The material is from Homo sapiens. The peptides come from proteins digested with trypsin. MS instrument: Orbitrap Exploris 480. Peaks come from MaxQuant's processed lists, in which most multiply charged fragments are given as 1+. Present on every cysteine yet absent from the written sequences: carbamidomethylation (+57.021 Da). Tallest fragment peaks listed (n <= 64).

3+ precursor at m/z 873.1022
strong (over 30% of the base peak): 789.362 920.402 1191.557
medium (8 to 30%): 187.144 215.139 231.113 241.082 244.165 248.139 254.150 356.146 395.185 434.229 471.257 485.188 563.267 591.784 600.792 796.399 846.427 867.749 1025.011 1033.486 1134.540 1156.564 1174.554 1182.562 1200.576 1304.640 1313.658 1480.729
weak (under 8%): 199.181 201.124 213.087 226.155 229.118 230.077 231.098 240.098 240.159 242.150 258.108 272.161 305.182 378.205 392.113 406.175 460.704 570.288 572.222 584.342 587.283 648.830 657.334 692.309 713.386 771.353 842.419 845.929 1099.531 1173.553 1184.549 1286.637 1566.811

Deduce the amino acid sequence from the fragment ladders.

Precursor m/z 873.1022, charge 3+, neutral mass 2616.285 Da.

The y ions, taken from the C-terminus, build up from water plus a proton (19.018):
y? 305.182: +286.164 = a gap (residues unknown)
y? 434.229: +129.047 = E
y? 563.267: +129.038 = E
y? 692.309: +129.042 = E
y? 789.362: +97.053 = P
y? 920.402: +131.040 = M
y? 1033.486: +113.084 = L/I
y? 1134.540: +101.054 = T
y? 1191.557: +57.017 = G
y? 1304.640: +113.083 = L/I
From the final y ion to the whole peptide (MH+): 1312.65 = a gap (residues unknown)

Reading the b ions from the N-terminus, with a proton (1.007) as the start:
b? 471.257: +470.250 = a gap (residues unknown)
b? 584.342: +113.085 = L/I
b? 713.386: +129.044 = E
b? 842.419: +129.033 = E
b? 1099.531: +257.112 = possibly A + W, or E + Q
b? 1200.576: +101.045 = T
b? 1313.658: +113.082 = L/I

That gives {470.250}LEE{257.112}TLLGTLMPEEE{286.164}; these steps do not settle the rest. L = Leu or Ile.

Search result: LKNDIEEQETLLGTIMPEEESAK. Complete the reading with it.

The gap of 470.250 is LKND, calculated 470.249.
The gap of 257.112 is QE, calculated 257.101.
The gap of 286.164 is SAK, calculated 286.164.
Calculated mass 2616.284 Da; observed 2616.285 Da.

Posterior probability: 99%
Assignments: internal-TL-CO = 187.144 | y2-NH3 = 201.124 | internal-ET-H2O = 213.087 | internal-TL = 215.139 | internal-DI = 229.118 | internal-ND = 230.077 | internal-ET = 231.098 | internal-EQ-H2O = 240.098 | internal-LGT-H2O = 254.150 | internal-EQ = 258.108 | internal-LGT = 272.161 | y3 = 305.182 | internal-PEE = 356.146 | y7++ = 395.185 | y4 = 434.229 | y8++ = 460.704 | b4 = 471.257 | internal-PEEE = 485.188 | y5 = 563.267 | internal-PEEES = 572.222 | b5 = 584.342 | y11-H2O++ = 587.283 | b10-H2O++ = 591.784 | b10++ = 600.792 | b11++ = 657.334 | y6 = 692.309 | b6 = 713.386 | y7-H2O = 771.353 | y7 = 789.362 | b7 = 842.419 | y8 = 920.402 | y9 = 1033.486 | b9 = 1099.531 | y10 = 1134.540 | y11-H2O = 1173.553 | b10-H2O = 1182.562 | y11 = 1191.557 | b10 = 1200.576 | y12-H2O = 1286.637 | y12 = 1304.640 | b11 = 1313.658 | b14-H2O = 1566.811